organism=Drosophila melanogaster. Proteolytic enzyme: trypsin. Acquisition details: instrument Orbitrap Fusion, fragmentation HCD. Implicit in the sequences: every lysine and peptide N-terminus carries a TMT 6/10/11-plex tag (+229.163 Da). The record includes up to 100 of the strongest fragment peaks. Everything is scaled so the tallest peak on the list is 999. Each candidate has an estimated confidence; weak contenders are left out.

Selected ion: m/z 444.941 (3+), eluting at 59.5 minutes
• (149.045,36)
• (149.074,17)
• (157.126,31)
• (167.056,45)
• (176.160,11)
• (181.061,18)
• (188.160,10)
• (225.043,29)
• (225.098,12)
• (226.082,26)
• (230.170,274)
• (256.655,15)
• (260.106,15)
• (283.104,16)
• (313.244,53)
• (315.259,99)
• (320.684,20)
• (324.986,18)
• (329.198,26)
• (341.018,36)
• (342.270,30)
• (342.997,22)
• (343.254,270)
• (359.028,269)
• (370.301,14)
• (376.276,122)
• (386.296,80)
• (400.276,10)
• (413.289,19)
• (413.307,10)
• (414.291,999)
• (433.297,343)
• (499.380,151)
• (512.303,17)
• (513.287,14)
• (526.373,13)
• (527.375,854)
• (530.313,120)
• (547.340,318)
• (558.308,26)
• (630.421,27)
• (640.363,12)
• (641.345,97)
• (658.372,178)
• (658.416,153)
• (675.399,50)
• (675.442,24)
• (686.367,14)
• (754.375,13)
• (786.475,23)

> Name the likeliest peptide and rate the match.
1. IAIMQNGK (prob. 99%)

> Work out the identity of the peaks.
whole tag (230.170); int(MQ) (260.106); a(1) (315.259); b(1) (343.254); y(1) (376.276); a(2) (386.296); b(2) (414.291); y(2) (433.297); a(3) (499.380); b(3) (527.375); y(3)-NH3 (530.313); y(3) (547.340); a(4) (630.421); y(4)-NH3 (658.372); b(4) (658.416); y(4) (675.399); b(5) (786.475)

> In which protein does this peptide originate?
Synaptotagmin 1 (Syt1, P21521), residues 367 to 374.

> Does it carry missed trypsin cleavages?
No site was missed.

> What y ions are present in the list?
y1, y2, y3 and y4.